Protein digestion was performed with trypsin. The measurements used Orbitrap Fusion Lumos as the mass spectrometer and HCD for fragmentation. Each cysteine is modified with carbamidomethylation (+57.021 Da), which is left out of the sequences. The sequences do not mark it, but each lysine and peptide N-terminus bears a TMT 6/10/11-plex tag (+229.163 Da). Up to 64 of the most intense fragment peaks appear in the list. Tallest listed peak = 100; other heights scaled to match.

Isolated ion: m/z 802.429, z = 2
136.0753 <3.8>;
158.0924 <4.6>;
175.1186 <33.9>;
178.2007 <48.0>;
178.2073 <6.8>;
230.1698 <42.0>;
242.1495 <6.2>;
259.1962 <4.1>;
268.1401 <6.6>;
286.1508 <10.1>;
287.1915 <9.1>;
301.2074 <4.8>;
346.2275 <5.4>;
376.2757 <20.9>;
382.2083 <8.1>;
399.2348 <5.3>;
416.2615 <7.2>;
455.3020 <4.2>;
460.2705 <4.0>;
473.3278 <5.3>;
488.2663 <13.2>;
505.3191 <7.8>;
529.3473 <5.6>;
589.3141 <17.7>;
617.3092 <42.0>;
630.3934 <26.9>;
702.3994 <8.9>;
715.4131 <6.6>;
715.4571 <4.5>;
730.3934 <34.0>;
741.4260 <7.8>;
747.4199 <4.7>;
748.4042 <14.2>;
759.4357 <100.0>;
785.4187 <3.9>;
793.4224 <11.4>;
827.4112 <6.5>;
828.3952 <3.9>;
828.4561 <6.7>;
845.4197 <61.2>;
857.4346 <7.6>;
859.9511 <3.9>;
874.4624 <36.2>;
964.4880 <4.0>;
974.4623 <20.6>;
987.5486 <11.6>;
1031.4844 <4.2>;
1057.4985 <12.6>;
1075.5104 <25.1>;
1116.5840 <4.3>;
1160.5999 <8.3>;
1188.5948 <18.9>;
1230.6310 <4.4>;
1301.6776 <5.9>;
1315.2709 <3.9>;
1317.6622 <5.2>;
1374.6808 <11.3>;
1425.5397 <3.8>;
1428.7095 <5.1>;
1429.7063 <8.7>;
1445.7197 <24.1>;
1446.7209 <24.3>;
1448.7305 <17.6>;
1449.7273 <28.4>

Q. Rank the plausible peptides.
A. {"GSNELN(+0.98)ETLLQR": "99%"}

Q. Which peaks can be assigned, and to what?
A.
ion	m/z
y1-NH3	158.09
y1	175.12
cleaved tag	230.17
internal LQ	242.15
a1	259.20
y2-NH3	286.15
b1	287.19
a2	346.23
y3-NH3	399.23
y3	416.26
a3	460.27
b3	488.27
y4	529.35
a4	589.31
b4	617.31
y5	630.39
a5	702.40
b5	730.39
y6-H2O	741.43
y6	759.44
prec-H2O(2+)	793.42
b6-H2O	827.41
b6-NH3	828.40
b6	845.42
y7-NH3	857.43
y7	874.46
b7	974.46
y8	987.55
b8-H2O	1057.50
b8	1075.51
y9	1116.58
a9	1160.60
b9	1188.59
y10	1230.63
b10	1301.68
y11	1317.66

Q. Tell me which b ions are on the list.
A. b1, b3, b4, b5, b6, b7, b8, b9 and b10.

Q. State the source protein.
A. Aromatic-L-amino-acid decarboxylase (Ddc, O88533), residues 415 to 426.

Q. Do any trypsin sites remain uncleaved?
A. None.